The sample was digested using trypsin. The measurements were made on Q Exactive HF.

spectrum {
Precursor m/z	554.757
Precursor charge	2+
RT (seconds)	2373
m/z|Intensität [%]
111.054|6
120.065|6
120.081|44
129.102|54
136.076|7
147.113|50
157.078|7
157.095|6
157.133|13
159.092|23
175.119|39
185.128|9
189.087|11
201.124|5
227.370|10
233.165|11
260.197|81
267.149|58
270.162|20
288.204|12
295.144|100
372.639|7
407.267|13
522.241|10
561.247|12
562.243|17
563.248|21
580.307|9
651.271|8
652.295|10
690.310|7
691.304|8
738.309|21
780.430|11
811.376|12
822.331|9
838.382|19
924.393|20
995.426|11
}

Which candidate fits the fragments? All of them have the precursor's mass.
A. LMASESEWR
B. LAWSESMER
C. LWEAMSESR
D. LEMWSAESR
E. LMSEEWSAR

Final answer: B, LAWSESMER.

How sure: confident, 99%
Annotation: [(175.119, "y1"), (159.092, "imm W"), (738.309, "y6"), (924.393, "y7"), (157.133, "a2"), (995.426, "y8"), (522.241, "y4"), (185.128, "b2"), (651.271, "y5")]